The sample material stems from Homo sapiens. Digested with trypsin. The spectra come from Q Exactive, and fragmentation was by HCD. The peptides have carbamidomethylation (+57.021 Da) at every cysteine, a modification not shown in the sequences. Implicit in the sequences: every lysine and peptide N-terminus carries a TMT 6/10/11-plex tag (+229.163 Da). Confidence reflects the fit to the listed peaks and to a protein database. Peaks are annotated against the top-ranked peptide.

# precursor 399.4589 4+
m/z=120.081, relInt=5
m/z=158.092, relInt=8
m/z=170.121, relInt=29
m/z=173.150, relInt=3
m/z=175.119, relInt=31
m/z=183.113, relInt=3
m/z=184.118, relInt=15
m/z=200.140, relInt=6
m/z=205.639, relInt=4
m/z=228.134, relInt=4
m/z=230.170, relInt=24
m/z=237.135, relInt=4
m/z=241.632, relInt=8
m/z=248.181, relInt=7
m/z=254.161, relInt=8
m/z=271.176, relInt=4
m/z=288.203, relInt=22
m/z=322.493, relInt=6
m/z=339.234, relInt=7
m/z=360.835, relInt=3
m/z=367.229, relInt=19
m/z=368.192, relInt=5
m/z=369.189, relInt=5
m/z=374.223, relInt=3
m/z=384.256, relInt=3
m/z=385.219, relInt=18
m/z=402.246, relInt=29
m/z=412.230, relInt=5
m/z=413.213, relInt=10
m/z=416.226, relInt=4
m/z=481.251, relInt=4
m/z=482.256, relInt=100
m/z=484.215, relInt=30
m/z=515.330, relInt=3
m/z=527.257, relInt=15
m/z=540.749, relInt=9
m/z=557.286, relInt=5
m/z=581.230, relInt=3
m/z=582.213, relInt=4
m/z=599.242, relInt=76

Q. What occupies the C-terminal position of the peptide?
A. R, that is, arginine.

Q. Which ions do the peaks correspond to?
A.
mz,ion
175.12,y1
288.20,y2
402.25,y3
515.33,y4
557.29,y9^2+
367.23,b1
184.12,b1^2+
482.26,b2
241.63,b2^2+
322.49,b6^3+
540.75,b7^2+
360.84,b7^3+
158.09,y1-17
271.18,y2-17
385.22,y3-17
339.23,a1
200.14,int. LN-28
228.13,int. LN
254.16,int. PR
369.19,int. DPR
484.22,int. DPRD
599.24,int. PRDDD
230.17,whole tag

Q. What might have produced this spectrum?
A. HDPRDDDLNLR (prob. 0.99)

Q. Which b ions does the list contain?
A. b1, b2, b6 and b7.

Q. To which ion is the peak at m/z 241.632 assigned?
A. Ion: b2^2+. m/z: 241.632. Corresponds to the first 2 residues (HD), charge 2+.

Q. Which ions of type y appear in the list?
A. y1, y2, y3, y4 and y9.